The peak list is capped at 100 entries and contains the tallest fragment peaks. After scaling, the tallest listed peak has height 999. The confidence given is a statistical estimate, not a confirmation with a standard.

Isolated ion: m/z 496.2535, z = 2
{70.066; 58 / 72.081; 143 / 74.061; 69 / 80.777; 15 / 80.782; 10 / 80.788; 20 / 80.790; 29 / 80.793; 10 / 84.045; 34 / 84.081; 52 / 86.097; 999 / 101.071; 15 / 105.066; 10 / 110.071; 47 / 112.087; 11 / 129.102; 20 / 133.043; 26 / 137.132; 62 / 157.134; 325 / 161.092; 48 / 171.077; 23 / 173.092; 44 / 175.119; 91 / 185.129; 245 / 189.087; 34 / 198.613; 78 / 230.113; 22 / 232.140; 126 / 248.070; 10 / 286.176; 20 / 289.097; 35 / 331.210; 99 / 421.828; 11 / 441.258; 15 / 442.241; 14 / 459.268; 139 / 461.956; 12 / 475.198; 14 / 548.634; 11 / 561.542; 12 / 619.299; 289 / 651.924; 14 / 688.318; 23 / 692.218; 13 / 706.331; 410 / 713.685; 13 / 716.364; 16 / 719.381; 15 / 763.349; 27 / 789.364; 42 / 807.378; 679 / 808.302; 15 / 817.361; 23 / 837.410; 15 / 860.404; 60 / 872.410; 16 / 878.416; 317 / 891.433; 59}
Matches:
* IATSC(cam)QVGR (firm, 99%)
Modifications: carbamidomethylation on C5; Explained intensity: 86%; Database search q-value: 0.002; Termini: one end was not made by the enzyme
Labelled peaks:
| m/z | ion |
|---|---|
| 175.119 | y1+ |
| 232.140 | y2+ |
| 331.210 | y3+ |
| 459.268 | y4+ |
| 619.299 | y5+ |
| 706.331 | y6+ |
| 807.378 | y7+ |
| 878.416 | y8+ |
| 185.129 | b2+ |
| 286.176 | b3+ |
| 441.258 | y4-H2O+ |
| 442.241 | y4-NH3+ |
| 688.318 | y6-H2O+ |
| 789.364 | y7-H2O+ |
| 860.404 | y8-H2O+ |
| 157.134 | a2+ |
| 161.092 | TS-CO internal |
| 171.077 | TS-H2O internal |
| 173.092 | AT internal |
| 189.087 | TS internal |
| 248.070 | SC(cam) internal |
| 289.097 | C(cam)Q internal |
| 475.198 | SC(cam)QV internal |
| 72.081 | V immonium |
| 74.061 | T immonium |
| 84.045 | Q-NH3 immonium |
| 86.097 | L/I immonium |
| 101.071 | Q immonium |
| 112.087 | R-NH3 immonium |
| 133.043 | C(cam) immonium |

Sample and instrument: Species of origin: Schistosoma mansoni. Sample details: material: esophageal fragment; time: adult, 45 days after mouse infection. Digested with trypsin.